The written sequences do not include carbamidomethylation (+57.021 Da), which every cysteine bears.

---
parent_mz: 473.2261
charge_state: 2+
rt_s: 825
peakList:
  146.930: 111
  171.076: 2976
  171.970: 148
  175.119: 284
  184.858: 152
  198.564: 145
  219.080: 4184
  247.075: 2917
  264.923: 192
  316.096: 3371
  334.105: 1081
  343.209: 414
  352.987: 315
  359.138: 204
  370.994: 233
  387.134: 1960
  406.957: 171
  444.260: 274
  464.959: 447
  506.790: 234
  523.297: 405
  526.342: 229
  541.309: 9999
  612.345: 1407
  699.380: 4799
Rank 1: DMSAPTPAR - 0.99
Modified residues: none; Molecular formula: C38H64N12O14S; Calculated monoisotopic mass: 944.4386 Da; Matched intensity: 85%; Source protein: Ubiquitin-like modifier-activating enzyme ATG7 (ATG7, O95352); Residues: 71-79; Species: Homo sapiens
Fragment annotation: y5 at 541.309 | y7 at 699.380 | a2 at 219.080 | b3-H2O at 316.096 | b2 at 247.075 | b4-H2O at 387.134 | y6 at 612.345 | b3 at 334.105 | y3 at 343.209 | y5-H2O at 523.297 | y1 at 175.119 | y4 at 444.260

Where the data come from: This sample is of Homo sapiens origin. These are HCD spectra.